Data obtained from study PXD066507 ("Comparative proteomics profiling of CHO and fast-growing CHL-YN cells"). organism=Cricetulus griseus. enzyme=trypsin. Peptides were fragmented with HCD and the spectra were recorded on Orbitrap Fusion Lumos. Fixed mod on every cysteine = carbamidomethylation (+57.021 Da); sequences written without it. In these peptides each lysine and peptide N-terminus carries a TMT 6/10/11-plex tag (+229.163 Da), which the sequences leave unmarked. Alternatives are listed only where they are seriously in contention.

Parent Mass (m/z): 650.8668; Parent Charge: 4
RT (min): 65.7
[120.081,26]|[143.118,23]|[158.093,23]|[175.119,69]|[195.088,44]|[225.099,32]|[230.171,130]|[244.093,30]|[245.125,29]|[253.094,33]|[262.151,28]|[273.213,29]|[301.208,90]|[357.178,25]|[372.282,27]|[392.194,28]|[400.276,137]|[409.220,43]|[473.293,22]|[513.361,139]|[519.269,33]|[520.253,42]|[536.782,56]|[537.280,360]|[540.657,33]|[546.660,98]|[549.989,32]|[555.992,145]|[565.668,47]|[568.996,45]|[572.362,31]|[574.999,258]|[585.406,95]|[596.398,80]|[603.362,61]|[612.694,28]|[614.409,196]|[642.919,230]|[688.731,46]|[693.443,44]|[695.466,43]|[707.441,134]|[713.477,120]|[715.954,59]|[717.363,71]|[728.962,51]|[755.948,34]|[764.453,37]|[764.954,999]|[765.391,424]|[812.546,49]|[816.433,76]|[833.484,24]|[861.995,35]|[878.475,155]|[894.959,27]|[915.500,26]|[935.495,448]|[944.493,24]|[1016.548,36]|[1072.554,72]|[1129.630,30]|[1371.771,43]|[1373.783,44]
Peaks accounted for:
175.119 y1
262.151 y2
409.220 y3
537.280 y4
765.391 y6
878.475 y7
935.495 y8
1072.554 y9
536.782 y9^2
894.959 y13^2
944.493 y14^2
301.208 b1
400.276 b2
513.361 b3
614.409 b4
713.477 b5
812.546 b6
585.406 b7^2
642.919 b8^2
707.441 b9^2
764.954 b10^2
833.484 b11^2
555.992 b11^3
861.995 b12^2
574.999 b12^3
612.694 b13^3
688.731 b15^3
158.093 y1-NH3
245.125 y2-NH3
392.194 y3-NH3
519.269 y4-H2O
520.253 y4-NH3
596.398 b4-H2O
695.466 b5-H2O
755.948 b10-H2O^2
273.213 a1
372.282 a2
195.088 int HG
225.099 int DH-CO
244.093 int DQ
253.094 int DH
357.178 int LDQ
473.293 int KD
572.362 int VKD
717.363 int KDED
120.081 Imm-F
230.171 intact tag
Top candidate: AVLTVVKDEDHGILDQFSR, probability 99%
Chemical formula: C110[13C]8H192N28[15N]2O35
Theoretical neutral mass: 2599.4375 Da
Matched intensity: 87%
Cleavages seen: 17 of 18
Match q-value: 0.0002
Residues the ladder does not order: L14-D15